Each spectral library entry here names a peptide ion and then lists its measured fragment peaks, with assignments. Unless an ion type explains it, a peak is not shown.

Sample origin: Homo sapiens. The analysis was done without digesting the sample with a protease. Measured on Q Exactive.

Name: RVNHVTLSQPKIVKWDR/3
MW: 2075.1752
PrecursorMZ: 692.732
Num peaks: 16
175.1188 17 y1
354.2003 12 b6^2
604.3217 10 y4
689.3831 11 b6-H2O
703.3888 28 y5
816.4716 35 y6
820.4790 16 b7
889.4995 20 b8-H2O
907.5158 23 b8
944.5770 11 y7
1007.5768 14 a9
1017.5564 21 b9-H2O
1035.5667 64 b9
1041.6169 125 y8
1902.0708 32 b16
2076.1721 999 p
Match probability: 99%

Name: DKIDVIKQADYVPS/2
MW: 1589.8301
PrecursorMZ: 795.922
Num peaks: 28
136.0757 28 imm Y
185.0921 14 y2-H2O
203.1026 799 y2
226.1187 36 b2-H2O
244.1282 34 b2
302.1706 24 y3
339.2027 21 b3-H2O
357.2139 31 b3
443.2247 14 internal-KQAD
449.2029 13 internal-ADYV
472.2395 38 b4
543.3149 11 a5
563.8055 35 b10^2
571.3068 71 b5
656.3937 23 a6
684.3912 132 b6
812.4889 35 b7
907.4550 13 y8
940.5435 23 b8
1011.5822 44 b9
1020.5242 11 y9
1126.6068 83 b10
1261.6758 96 a11
1289.6710 280 b11
1360.7424 182 a12
1370.7390 40 b12-H2O
1371.7190 115 b12-NH3
1388.7430 999 b12
Match probability: 99%

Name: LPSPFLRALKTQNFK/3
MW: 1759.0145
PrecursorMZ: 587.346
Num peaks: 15
120.0793 28 imm F
129.1022 27 y1-H2O
157.0971 47 internal-PS-CO
183.1493 25 a2
185.0919 51 internal-PS
211.1435 27 b2
637.3311 18 y5
765.4185 22 y6
814.9629 15 y14-H2O^2
1218.7314 22 y10
1365.7971 38 y11
1462.8534 999 y12
1531.8740 56 y13-H2O
1549.8843 719 y13
1646.9230 977 y14
Match probability: 99%

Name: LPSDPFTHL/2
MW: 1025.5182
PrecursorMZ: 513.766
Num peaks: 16
132.1020 75 y1
183.1494 144 a2
211.1443 103 b2
269.1608 147 y2
282.1082 42 internal-PSD-H2O
300.1189 125 internal-PSD
370.2094 68 y3
413.2015 36 b4
483.2384 45 internal-PFTH
596.3185 42 y5-H2O
614.3296 530 y5
645.2888 27 internal-PSDPFT
729.3553 130 y6
816.3889 354 y7
895.4288 66 b8
913.4380 999 y8
Match probability: 99%